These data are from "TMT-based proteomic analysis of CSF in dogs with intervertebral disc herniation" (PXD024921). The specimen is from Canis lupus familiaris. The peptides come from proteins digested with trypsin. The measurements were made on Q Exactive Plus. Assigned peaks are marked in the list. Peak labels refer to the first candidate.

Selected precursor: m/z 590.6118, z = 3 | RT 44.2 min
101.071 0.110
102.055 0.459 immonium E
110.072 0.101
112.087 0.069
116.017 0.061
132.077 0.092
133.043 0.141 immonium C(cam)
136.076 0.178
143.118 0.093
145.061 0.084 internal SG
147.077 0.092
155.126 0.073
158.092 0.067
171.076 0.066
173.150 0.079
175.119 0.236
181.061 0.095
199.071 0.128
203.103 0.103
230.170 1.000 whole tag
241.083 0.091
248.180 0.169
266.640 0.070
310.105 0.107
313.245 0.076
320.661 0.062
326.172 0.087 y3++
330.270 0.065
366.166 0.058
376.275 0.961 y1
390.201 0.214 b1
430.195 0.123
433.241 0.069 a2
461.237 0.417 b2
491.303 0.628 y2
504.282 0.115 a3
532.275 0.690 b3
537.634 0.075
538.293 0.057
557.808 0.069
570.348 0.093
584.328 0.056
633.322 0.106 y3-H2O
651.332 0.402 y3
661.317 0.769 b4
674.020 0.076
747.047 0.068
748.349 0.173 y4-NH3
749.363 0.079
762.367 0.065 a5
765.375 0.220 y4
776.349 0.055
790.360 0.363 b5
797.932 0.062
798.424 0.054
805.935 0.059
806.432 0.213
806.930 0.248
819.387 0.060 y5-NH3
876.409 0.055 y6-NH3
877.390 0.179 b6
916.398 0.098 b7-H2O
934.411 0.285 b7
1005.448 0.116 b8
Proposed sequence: [+229.1629]-C[+57.0215]AAEESGANC[+57.0215]DK[+229.1629], 0.99
Mods: a TMT 6/10/11-plex tag on the N-terminus, carbamidomethylation on C1, carbamidomethylation on C10 and a TMT 6/10/11-plex tag on K12 | Precursor mass error: +0.6 ppm | Protein: Albumin (ALB, P49822) | Position in protein: 77-88 | Specificity: one end was not made by the enzyme | Stretches of unproven order: none